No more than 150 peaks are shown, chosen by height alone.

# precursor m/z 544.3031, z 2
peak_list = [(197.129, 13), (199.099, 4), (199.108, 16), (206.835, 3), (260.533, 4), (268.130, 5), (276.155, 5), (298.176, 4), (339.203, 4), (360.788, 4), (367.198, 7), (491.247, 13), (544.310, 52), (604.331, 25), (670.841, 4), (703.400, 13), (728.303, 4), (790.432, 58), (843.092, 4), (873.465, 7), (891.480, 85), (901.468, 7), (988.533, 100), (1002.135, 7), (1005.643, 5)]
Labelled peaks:
197.129 b2
199.108 PT internal
276.155 y2
298.176 b3
367.198 b4-H2O
491.247 y5
604.331 y6
703.400 y7
790.432 y8
873.465 y9-H2O
891.480 y9
988.533 y10
Leading candidate: VPTSVLSGAEK
Confidence: 99%
Other possibilities: none found
Theoretical neutral mass: 1086.5921 Da
Error: -0.4 ppm
Bonds covered: 7 of 10
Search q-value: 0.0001
Protein: Myosin tail region-interacting protein MTI1 (BBC1, P47068)
Location: 848-858
Taxon: Saccharomyces cerevisiae
Observed mass: 1086.592 Da
Stretches of unproven order: S7-A9, E10-K11

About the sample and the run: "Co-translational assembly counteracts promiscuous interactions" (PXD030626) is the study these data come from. The sample was obtained from Saccharomyces cerevisiae. Sample conditions: material: affinity pull-down eluate. The enzyme used for digestion was trypsin. Instrument for these spectra: Orbitrap Fusion Lumos. Peaks come from MaxQuant's processed lists, in which most multiply charged fragments are given as 1+.